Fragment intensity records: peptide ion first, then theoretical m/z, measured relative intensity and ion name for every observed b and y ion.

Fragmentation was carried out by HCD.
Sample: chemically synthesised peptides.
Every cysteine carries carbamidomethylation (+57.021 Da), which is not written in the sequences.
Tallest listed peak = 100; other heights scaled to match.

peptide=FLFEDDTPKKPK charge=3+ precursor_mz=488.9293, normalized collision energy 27
m/z 147.113: 3 "y1"
m/z 244.166: 7 "y2"
m/z 261.160: 14 "b2"
m/z 299.208: 1 "y5(2+)"
m/z 372.261: 2 "y3"
m/z 407.245: 3 "y7(2+)"
m/z 464.759: 9 "y8(2+)"
m/z 529.280: 13 "y9(2+)"
m/z 597.408: 9 "y5"
m/z 602.814: 100 "y10(2+)"
m/z 659.356: 19 "y11(2+)"
m/z 698.456: 5 "y6"
m/z 813.483: 2 "y7"
m/z 928.510: 10 "y8"
m/z 1057.552: 3 "y9"

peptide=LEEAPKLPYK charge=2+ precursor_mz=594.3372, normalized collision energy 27
m/z 147.113: 23 "y1"
m/z 243.134: 97 "b2"
m/z 310.176: 9 "y2"
m/z 372.177: 44 "b3"
m/z 373.234: 8 "y6(2+)"
m/z 407.229: 45 "y3"
m/z 408.753: 9 "y7(2+)"
m/z 439.753: 6 "b8(2+)"
m/z 443.214: 20 "b4"
m/z 473.274: 46 "y8(2+)"
m/z 520.313: 11 "y4"
m/z 537.795: 43 "y9(2+)"
m/z 648.408: 4 "y5"
m/z 668.361: 5 "b6"
m/z 745.461: 100 "y6"
m/z 781.445: 22 "b7"
m/z 816.498: 39 "y7"
m/z 878.498: 2 "b8"
m/z 945.540: 74 "y8"
m/z 1041.562: 18 "b9"
m/z 1074.583: 12 "y9"

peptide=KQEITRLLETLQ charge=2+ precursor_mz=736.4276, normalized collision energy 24
m/z 147.076: 37 "y1"
m/z 257.161: 4 "b2"
m/z 260.160: 16 "y2"
m/z 361.208: 9 "y3"
m/z 386.203: 4 "b3"
m/z 490.251: 8 "y4"
m/z 491.806: 2 "b8(2+)"
m/z 499.287: 4 "b4"
m/z 556.327: 9 "b9(2+)"
m/z 600.335: 1 "b5"
m/z 603.335: 3 "y5"
m/z 606.851: 32 "b10(2+)"
m/z 663.393: 100 "b11(2+)"
m/z 672.380: 9 "y11(2+)"
m/z 716.419: 2 "y6"
m/z 756.436: 3 "b6"
m/z 869.520: 3 "b7"
m/z 872.520: 2 "y7"
m/z 973.568: 6 "y8"
m/z 982.604: 10 "b8"
m/z 1086.652: 5 "y9"
m/z 1111.647: 11 "b9"
m/z 1212.695: 6 "b10"
m/z 1215.694: 12 "y10"
m/z 1325.779: 11 "b11"
m/z 1343.753: 8 "y11"

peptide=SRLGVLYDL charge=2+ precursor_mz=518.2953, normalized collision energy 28
m/z 132.102: 35 "y1"
m/z 244.140: 4 "b2"
m/z 247.129: 61 "y2"
m/z 313.703: 3 "b6(2+)"
m/z 357.224: 2 "b3"
m/z 395.235: 3 "b7(2+)"
m/z 410.192: 10 "y3"
m/z 414.246: 2 "b4"
m/z 452.748: 4 "b8(2+)"
m/z 513.314: 40 "b5"
m/z 523.276: 2 "y4"
m/z 626.398: 100 "b6"
m/z 789.462: 76 "b7"
m/z 904.489: 78 "b8"

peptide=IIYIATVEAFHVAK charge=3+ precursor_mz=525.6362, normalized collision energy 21
m/z 147.113: 1 "y1"
m/z 218.150: 2 "y2"
m/z 227.175: 27 "b2"
m/z 317.218: 1 "y3"
m/z 390.239: 4 "b3"
m/z 450.751: 1 "y8(2+)"
m/z 454.277: 2 "y4"
m/z 501.274: 3 "y9(2+)"
m/z 536.793: 15 "y10(2+)"
m/z 593.335: 11 "y11(2+)"
m/z 601.346: 2 "y5"
m/z 672.383: 3 "y6"
m/z 674.867: 100 "y12(2+)"
m/z 731.409: 11 "y13(2+)"
m/z 801.425: 6 "y7"
m/z 900.494: 3 "y8"
m/z 1001.541: 3 "y9"
m/z 1072.579: 7 "y10"

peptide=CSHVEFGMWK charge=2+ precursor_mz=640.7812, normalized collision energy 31
m/z 147.113: 91 "y1"
m/z 248.070: 12 "b2"
m/z 333.192: 87 "y2"
m/z 385.129: 80 "b3"
m/z 464.233: 10 "y3"
m/z 484.197: 43 "b4"
m/z 517.250: 100 "y8(2+)"
m/z 521.254: 27 "y4"
m/z 560.766: 15 "y9(2+)"
m/z 613.240: 35 "b5"
m/z 668.323: 40 "y5"
m/z 760.308: 16 "b6"
m/z 797.365: 70 "y6"
m/z 817.330: 55 "b7"
m/z 896.433: 68 "y7"
m/z 948.370: 60 "b8"
m/z 1033.492: 25 "y8"
m/z 1120.524: 4 "y9"
m/z 1134.450: 9 "b9"

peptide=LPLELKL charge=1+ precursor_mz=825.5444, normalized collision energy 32
m/z 211.144: 24 "b2"
m/z 260.197: 16 "y2"
m/z 324.228: 11 "b3"
m/z 373.281: 10 "y3"
m/z 453.271: 100 "b4"
m/z 502.324: 9 "y4"
m/z 566.355: 31 "b5"
m/z 615.408: 2 "y5"
m/z 694.450: 20 "b6"
m/z 712.460: 20 "y6"

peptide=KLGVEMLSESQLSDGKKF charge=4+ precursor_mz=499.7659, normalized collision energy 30
m/z 166.086: 31 "y1"
m/z 240.152: 1 "y4(2+)"
m/z 242.186: 2 "b2"
m/z 264.163: 1 "b5(2+)"
m/z 294.181: 10 "y2"
m/z 299.208: 1 "b3"
m/z 341.182: 3 "y6(2+)"
m/z 386.225: 1 "b7(2+)"
m/z 397.724: 4 "y7(2+)"
m/z 398.276: 11 "b4"
m/z 409.207: 4 "y11(3+)"
m/z 422.276: 1 "y3"
m/z 429.741: 3 "b8(2+)"
m/z 446.902: 2 "y12(3+)"
m/z 461.753: 3 "y8(2+)"
m/z 479.298: 6 "y4"
m/z 505.269: 32 "y9(2+)"
m/z 527.319: 46 "b5"
m/z 569.791: 20 "y10(2+)"
m/z 594.325: 6 "y5"
m/z 613.307: 100 "y11(2+)"
m/z 658.359: 68 "b6"
m/z 669.849: 28 "y12(2+)"
m/z 681.357: 20 "y6"
m/z 735.369: 6 "y13(2+)"
m/z 771.443: 8 "b7"
m/z 794.441: 13 "y7"
m/z 922.499: 3 "y8"
m/z 1009.531: 6 "y9"

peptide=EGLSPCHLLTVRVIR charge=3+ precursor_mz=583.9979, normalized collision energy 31
m/z 175.119: 5 "y1"
m/z 187.071: 8 "b2"
m/z 300.155: 5 "b3"
m/z 372.248: 2 "y6(2+)"
m/z 387.187: 2 "b4"
m/z 428.790: 3 "y7(2+)"
m/z 485.332: 5 "y8(2+)"
m/z 553.861: 12 "y9(2+)"
m/z 633.877: 11 "y10(2+)"
m/z 682.403: 100 "y11(2+)"
m/z 725.919: 36 "y12(2+)"
m/z 782.461: 5 "y13(2+)"
m/z 810.972: 4 "y14(2+)"

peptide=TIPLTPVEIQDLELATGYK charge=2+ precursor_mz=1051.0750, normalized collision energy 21
m/z 215.139: 2 "b2"
m/z 312.192: 15 "b3"
m/z 425.276: 2 "b4"
m/z 468.245: 1 "y4"
m/z 526.324: 9 "b5"
m/z 788.417: 6 "y14(2+)"
m/z 838.941: 4 "y15(2+)"
m/z 944.009: 100 "y17(2+)"
m/z 1009.520: 1 "y9"
m/z 1137.579: 2 "y10"
m/z 1250.663: 1 "y11"
m/z 1379.705: 2 "y12"
m/z 1575.826: 18 "y14"
m/z 1676.874: 3 "y15"
m/z 1887.011: 1 "y17"

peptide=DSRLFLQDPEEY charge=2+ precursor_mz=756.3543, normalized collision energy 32
m/z 182.081: 37 "y1"
m/z 311.124: 7 "y2"
m/z 359.167: 11 "b3"
m/z 366.706: 1 "b6(2+)"
m/z 430.735: 2 "b7(2+)"
m/z 440.166: 2 "y3"
m/z 472.251: 9 "b4"
m/z 488.248: 6 "b8(2+)"
m/z 536.775: 3 "b9(2+)"
m/z 537.219: 31 "y4"
m/z 601.296: 2 "b10(2+)"
m/z 619.320: 24 "b5"
m/z 652.246: 7 "y5"
m/z 665.817: 2 "b11(2+)"
m/z 732.404: 25 "b6"
m/z 860.462: 55 "b7"
m/z 975.489: 100 "b8"
m/z 1072.542: 2 "b9"
m/z 1201.585: 29 "b10"
m/z 1330.627: 9 "b11"

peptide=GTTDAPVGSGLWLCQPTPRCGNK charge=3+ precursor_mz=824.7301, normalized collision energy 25
m/z 159.076: 2 "b2"
m/z 375.151: 4 "b4"
m/z 446.188: 15 "b5"
m/z 465.235: 1 "y8(2+)"
m/z 609.279: 1 "y10(2+)"
m/z 642.309: 1 "b7"
m/z 731.362: 1 "y6"
m/z 843.914: 3 "y14(2+)"
m/z 887.430: 4 "y15(2+)"
m/z 915.941: 16 "y16(2+)"
m/z 929.462: 2 "y8"
m/z 965.475: 5 "y17(2+)"
m/z 1014.001: 100 "y18(2+)"
m/z 1049.520: 12 "y19(2+)"
m/z 1107.033: 9 "y20(2+)"
m/z 1157.557: 4 "y21(2+)"
m/z 1217.551: 1 "y10"
m/z 1330.635: 1 "y11"

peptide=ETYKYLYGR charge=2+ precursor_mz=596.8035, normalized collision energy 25
m/z 175.119: 8 "y1"
m/z 231.098: 9 "b2"
m/z 232.140: 9 "y2"
m/z 394.161: 3 "b3"
m/z 395.204: 18 "y3"
m/z 400.227: 14 "y6(2+)"
m/z 481.758: 30 "y7(2+)"
m/z 508.288: 38 "y4"
m/z 522.256: 4 "b4"
m/z 532.282: 24 "y8(2+)"
m/z 671.351: 100 "y5"
m/z 685.319: 7 "b5"
m/z 798.403: 3 "b6"
m/z 799.446: 32 "y6"
m/z 961.467: 2 "b7"
m/z 962.509: 21 "y7"